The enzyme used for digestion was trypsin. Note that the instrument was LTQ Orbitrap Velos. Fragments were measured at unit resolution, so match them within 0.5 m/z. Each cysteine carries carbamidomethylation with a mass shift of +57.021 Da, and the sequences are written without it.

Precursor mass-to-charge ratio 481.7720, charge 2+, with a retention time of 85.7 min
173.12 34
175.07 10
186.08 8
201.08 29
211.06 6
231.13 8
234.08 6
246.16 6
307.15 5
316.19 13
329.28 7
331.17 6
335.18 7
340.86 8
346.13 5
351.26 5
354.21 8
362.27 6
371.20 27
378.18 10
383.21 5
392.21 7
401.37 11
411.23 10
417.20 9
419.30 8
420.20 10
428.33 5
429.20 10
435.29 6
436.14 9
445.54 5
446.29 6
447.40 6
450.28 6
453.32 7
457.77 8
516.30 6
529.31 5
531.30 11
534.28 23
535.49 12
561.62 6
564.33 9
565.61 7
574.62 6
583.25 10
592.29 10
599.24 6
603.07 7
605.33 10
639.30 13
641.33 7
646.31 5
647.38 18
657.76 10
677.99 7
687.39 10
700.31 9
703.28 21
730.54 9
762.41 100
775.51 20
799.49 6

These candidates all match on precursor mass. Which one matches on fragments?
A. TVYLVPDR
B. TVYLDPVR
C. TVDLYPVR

C fits best.

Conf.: 0.99
Fragment assignments: a2 (173.12); y1 (175.07); b2 (201.08); b3 (316.19); y3-NH3 (354.21); y3 (371.20); b4-H2O (411.23); b4 (429.20); y4-H2O (516.30); y4 (534.28); b5 (592.29); y5 (647.38); y6 (762.41)